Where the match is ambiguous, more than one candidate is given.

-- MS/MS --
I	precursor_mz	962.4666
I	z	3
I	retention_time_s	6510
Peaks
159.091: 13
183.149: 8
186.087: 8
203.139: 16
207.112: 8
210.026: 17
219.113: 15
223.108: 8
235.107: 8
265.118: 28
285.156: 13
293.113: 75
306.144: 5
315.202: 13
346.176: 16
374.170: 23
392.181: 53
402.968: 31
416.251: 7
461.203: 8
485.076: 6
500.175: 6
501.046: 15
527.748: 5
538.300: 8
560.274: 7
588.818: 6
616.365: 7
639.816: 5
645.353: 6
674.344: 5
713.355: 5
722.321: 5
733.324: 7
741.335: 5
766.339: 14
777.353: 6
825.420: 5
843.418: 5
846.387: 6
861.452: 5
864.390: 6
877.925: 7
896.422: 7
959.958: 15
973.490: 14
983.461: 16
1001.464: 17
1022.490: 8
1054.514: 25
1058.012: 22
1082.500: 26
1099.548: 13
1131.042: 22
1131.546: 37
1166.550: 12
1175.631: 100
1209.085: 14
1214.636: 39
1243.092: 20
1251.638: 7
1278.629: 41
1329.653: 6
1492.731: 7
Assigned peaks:
| m/z | ion |
|---|---|
| 159.091 | W immonium |
| 203.139 | y2 |
| 219.113 | b2 |
| 306.144 | b3 |
| 639.816 | b11^2 |
| 877.925 | b16^2 |
| 896.422 | b8 |
| 1001.464 | b18-NH3^2 |
| 1054.514 | a9 |
| 1058.012 | b19-NH3^2 |
| 1082.500 | b9 |
| 1131.042 | b20^2 |
| 1131.546 | y10 |
| 1166.550 | b21^2 |
| 1278.629 | b11 |
| 1492.731 | y14-H2O |
Leading candidate: FASPQLDHWPVPGGHQYTLEATSYAL
Confidence: 0.90
Formula: C134H189N33O39; Matched intensity: 28%; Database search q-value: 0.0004; Measured neutral mass: 2884.378 Da; Order not shown by the fragments: F1-A2, P4-H8, P10-V11, P12-Q16, Y17-E20, T22-Y24, A25-L26

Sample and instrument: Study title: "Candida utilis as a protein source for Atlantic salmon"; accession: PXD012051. Source species: Salmo salar. The sample: material: blood plasma. Cleaved with trypsin. The mass spectrometer was Q Exactive.